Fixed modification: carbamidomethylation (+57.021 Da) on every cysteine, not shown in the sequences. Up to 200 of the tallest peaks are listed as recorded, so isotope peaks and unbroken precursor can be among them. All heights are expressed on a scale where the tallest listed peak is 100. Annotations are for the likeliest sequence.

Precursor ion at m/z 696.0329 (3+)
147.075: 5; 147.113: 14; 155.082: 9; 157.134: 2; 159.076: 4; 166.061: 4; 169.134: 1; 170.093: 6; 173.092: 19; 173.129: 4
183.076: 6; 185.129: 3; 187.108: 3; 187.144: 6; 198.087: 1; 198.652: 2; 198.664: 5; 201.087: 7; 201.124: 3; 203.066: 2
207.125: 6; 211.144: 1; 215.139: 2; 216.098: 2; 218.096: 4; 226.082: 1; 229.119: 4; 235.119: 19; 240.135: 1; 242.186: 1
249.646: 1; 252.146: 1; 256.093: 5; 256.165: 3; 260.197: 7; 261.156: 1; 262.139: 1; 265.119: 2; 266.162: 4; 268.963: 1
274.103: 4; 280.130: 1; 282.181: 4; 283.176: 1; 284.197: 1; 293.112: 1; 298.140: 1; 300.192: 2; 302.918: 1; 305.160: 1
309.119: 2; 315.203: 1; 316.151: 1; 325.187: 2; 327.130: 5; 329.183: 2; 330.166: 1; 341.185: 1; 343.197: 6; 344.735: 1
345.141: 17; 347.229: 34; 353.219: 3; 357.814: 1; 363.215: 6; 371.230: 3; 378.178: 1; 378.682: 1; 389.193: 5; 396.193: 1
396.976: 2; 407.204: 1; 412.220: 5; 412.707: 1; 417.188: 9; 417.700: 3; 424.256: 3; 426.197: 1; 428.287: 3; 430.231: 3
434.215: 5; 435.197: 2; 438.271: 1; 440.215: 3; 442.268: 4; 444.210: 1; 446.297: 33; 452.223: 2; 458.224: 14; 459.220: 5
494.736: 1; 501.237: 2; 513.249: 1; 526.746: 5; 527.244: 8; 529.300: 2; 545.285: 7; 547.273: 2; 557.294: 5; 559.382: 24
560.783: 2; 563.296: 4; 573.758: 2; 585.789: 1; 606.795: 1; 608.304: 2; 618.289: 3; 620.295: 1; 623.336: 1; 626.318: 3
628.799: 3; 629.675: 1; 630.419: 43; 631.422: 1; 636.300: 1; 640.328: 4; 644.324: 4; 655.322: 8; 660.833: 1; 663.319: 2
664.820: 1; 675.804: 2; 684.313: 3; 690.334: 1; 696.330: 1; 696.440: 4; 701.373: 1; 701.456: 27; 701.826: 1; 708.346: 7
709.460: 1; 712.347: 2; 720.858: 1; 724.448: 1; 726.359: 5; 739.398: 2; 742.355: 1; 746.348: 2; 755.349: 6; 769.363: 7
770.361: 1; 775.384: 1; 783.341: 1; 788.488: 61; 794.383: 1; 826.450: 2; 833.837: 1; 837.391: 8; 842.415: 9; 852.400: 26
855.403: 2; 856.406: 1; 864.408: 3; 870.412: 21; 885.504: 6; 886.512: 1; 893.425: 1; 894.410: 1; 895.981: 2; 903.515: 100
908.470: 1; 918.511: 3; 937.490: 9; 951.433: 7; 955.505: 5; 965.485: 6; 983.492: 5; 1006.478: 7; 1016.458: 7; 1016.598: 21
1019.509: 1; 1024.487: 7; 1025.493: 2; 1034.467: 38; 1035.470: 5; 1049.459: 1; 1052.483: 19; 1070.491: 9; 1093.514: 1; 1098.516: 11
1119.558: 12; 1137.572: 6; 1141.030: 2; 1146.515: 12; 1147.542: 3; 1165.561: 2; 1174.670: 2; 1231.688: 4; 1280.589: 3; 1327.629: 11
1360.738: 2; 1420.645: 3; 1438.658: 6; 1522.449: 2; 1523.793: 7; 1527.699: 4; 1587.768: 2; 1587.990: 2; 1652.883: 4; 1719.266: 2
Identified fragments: 147.113: y1, 260.197: y2, 347.229: y3, 446.297: y4, 559.382: y5, 630.419: y6, 701.456: y7, 788.488: y8, 903.515: y9, 1016.598: y10, 1174.670: y12, 1231.688: y13, 1360.738: y14, 1523.793: y15, 826.450: y16^2, 201.087: b2, 298.140: b3, 435.197: b4, 563.296: b5, 726.359: b6, 855.403: b7, 1070.491: b10, 1527.699: b15, 242.186: y2-H2O, 428.287: y4-H2O, 215.139: y4-NH3^2, 885.504: y9-H2O, 183.076: b2-H2O, 280.130: b3-H2O, 417.188: b4-H2O, 545.285: b5-H2O, 708.346: b6-H2O, 837.391: b7-H2O, 894.410: b8-H2O, 951.433: b9-H2O, 1052.483: b10-H2O, 526.746: b10-H2O^2, 1165.561: b11-H2O, 1280.589: b12-H2O, 684.313: b13-H2O^2, 1438.658: b14-H2O, 755.349: b15-H2O^2, 173.092: a2, 407.204: a4, 157.134: AI-CO internal, 159.076: GT internal, 173.129: SL-CO internal, 185.129: AI internal, 187.108: VS internal, 198.087: GGT-H2O internal, 201.124: SL internal, 203.066: DS internal, 207.125: PH-CO internal, 216.098: GGT internal, 229.119: LD internal, 235.119: PH internal, 256.093: DSA-H2O internal, 256.165: AAI internal, 265.119: YE-CO internal, 266.162: HK internal, 274.103: DSA internal, 282.181: IVS-H2O internal, 284.197: AIV internal, 293.112: YE internal, 300.192: IVS internal, 316.151: LDS internal, 329.183: GGTL internal, 330.166: TLD internal, 343.197: SAAI internal, 345.141: EGGT internal, 363.215: PHK internal, 371.230: AIVS internal, 655.322: PHKYE internal, 631.422: y6 13C, 856.406: b7 13C, 886.512: y9-H2O 13C
Peptide call: EAPHKYEGGTLDSAAIVSLK
Conf.: 99%
Elemental formula: C92H148N24O31
Explained intensity: 60%
Bonds covered: 17 of 19
Residues the ladder does not order: E1-A2, G9-T10

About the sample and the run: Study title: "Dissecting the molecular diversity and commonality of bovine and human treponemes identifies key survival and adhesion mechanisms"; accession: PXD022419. Recorded for this sample: organism: Treponema phagedenis; material: cell pellet. Proteins were cut into peptides with trypsin. Instrument for these spectra: Q Exactive.